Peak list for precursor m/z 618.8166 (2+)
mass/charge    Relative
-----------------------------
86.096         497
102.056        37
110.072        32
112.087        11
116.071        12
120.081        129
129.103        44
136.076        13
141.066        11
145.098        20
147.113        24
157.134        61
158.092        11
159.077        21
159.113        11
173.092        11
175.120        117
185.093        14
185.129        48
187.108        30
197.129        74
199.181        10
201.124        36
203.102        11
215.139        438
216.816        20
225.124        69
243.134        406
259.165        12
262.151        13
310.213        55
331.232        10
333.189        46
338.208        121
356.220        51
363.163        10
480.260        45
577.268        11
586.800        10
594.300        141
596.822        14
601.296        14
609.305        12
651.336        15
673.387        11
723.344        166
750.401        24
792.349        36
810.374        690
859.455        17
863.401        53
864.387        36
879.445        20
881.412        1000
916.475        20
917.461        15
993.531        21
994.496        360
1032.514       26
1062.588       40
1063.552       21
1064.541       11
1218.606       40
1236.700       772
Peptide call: ELIASENFASR
How sure: almost certain, 99%
Formula: C53H85N15O19; Mass error: +3.3 ppm; Share of listed intensity explained: 74%; Backbone bonds with an ion: 9 of 10; From protein: Serine hydroxymethyltransferase, cytosolic (SHMT1, P34896); Order not shown by the fragments: E1-L2
Marked peaks: 881.41 = y(8); 810.37 = y(7); 86.10 = immonium L/I; 215.14 = a(2); 243.13 = b(2); 994.50 = y(9); 723.34 = y(6); 594.30 = y(5); 120.08 = immonium F; 338.21 = b(3)-H2O; 175.12 = y(1); 225.12 = b(2)-H2O; 157.13 = internal IA-CO; 863.40 = y(8)-H2O; 356.22 = b(3); 185.13 = internal IA; 333.19 = y(3); 480.26 = y(4); 102.06 = a(1); 864.39 = y(8)-NH3; 159.08 = internal AS; 262.15 = y(2); 141.07 = internal AS-H2O; 112.09 = immonium R-NH3; 158.09 = y(1)-NH3; 577.27 = y(5)-NH3

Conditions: Sample origin: Homo sapiens. Recorded for this sample: extract: MHC class I immunoprecipitated peptides. Protease digestion: not performed. Analysis was carried out on orbitrap.